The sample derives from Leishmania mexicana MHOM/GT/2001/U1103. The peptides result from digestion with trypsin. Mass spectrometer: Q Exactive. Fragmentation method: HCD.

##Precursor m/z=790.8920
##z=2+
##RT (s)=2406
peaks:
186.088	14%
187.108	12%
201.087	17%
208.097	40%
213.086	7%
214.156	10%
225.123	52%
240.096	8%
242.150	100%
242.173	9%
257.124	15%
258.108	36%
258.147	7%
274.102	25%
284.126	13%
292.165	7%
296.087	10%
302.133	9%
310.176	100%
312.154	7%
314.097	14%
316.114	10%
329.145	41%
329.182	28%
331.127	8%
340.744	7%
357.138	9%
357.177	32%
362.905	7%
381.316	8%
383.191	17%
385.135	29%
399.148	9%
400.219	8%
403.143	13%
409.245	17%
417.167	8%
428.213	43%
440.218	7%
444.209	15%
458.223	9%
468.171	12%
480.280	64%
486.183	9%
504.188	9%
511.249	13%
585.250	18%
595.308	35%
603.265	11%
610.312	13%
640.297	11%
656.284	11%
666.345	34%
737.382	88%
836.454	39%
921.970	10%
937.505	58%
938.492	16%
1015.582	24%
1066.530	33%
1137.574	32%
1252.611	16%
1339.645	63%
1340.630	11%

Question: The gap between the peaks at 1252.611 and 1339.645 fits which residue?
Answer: With a residue mass of 87.032, serine (S) matches the gap of 87.034.

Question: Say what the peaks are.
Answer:
310.176  y(2)
409.245  y(3)
480.280  y(4)
595.308  y(5)
666.345  y(6)
737.382  y(7)
836.454  y(8)
937.505  y(9)
1137.574  y(11)
1252.611  y(12)
1339.645  y(13)
242.150  b(2)
329.182  b(3)
444.209  b(4)
292.165  y(2)-H2O
225.123  b(2)-NH3
312.154  b(3)-NH3
214.156  a(2)
201.087  internal AE
258.108  internal AAD
274.102  internal SDA
284.126  internal AET-H2O
302.133  internal AET
316.114  internal DAE
329.145  internal AADA
331.127  internal QSD
357.177  internal VAAD
403.143  internal SDAE

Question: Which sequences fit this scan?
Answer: LQSDAETVAADAVYK (very strong)

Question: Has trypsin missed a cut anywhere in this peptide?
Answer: Missed sites: 0.